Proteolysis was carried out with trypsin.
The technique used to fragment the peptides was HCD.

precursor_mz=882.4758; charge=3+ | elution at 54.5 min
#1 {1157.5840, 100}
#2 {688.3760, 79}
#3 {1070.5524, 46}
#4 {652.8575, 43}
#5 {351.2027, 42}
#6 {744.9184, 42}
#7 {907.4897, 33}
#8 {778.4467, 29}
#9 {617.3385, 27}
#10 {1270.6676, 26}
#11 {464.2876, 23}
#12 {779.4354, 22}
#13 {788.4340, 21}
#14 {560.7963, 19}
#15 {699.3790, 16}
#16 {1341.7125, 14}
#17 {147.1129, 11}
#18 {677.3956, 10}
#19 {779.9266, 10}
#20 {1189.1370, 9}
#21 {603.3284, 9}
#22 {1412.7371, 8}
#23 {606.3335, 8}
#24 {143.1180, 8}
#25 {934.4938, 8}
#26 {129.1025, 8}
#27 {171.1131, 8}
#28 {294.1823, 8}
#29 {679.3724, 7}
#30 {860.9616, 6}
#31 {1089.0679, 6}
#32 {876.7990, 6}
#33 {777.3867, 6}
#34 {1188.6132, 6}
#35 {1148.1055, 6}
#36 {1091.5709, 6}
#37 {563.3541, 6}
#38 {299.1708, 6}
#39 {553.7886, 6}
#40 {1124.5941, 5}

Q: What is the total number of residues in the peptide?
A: 25 residues in total.

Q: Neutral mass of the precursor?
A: 2644.406 Da, calculated as (m/z − 1.00728) × 3.

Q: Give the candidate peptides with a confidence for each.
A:
- GLVGAAHTRQELAAISYETNVLGFK (near certain)

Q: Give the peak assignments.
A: 129.1025 is y1-H2O, 143.1180 is a2, 147.1129 is y1, 171.1131 is b2, 294.1823 is y2, 299.1708 is int VGAA, 351.2027 is y3, 464.2876 is y4, 560.7963 is b11++, 563.3541 is y5, 606.3335 is b7, 617.3385 is b12++, 652.8575 is b13++, 677.3956 is y6, 679.3724 is b14-H2O++, 688.3760 is b14++, 744.9184 is b15++, 778.4467 is y7, 779.4354 is b16-H2O++, 779.9266 is b16-NH3++, 788.4340 is b16++, 860.9616 is b17-H2O++, 876.7990 is precursor-NH3+++, 907.4897 is y8, 934.4938 is b18++, 1070.5524 is y9, 1089.0679 is y19++, 1091.5709 is b21++, 1124.5941 is y20++, 1148.1055 is b22++, 1157.5840 is y10, 1188.6132 is y22++, 1270.6676 is y11, 1341.7125 is y12, 1412.7371 is y13

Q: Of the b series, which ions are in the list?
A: b2, b7, b11, b12, b13, b14, b15, b16, b18, b21 and b22.

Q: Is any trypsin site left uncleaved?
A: 1 missed: after R9.